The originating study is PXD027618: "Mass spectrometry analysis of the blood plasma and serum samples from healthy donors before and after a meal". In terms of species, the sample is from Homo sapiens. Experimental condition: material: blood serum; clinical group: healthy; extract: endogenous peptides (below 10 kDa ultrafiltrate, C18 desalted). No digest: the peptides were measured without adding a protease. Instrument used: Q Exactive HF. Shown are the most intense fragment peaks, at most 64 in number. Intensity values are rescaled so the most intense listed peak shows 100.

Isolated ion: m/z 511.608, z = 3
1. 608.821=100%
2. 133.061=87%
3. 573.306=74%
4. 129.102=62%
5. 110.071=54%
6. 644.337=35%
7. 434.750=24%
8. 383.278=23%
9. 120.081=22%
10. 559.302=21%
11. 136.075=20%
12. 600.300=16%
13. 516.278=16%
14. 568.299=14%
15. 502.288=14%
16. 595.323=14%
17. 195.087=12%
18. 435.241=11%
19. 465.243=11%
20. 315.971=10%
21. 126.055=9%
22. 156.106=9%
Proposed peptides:
1. RIIPHHNYNAAIN (0.99)
PTMs: none
Elemental formula: C68H105N23O18
Calculated mass: 1531.8008 Da
Intensity explained: 68%
Protein: Coagulation factor IX (F9, P00740)
Location: 298-310
Organism: Homo sapiens
Order not fixed by the main ion series: R1-I3, P4-N7
Peak labels:
* 133.061 = y1
* 383.278 = b3
* 434.750 = b7^2
* 516.278 = b8^2
* 573.306 = b9^2
* 608.821 = b10^2
* 644.337 = b11^2
* 600.300 = b10-17^2
* 110.071 = immonium H
* 136.075 = immonium Y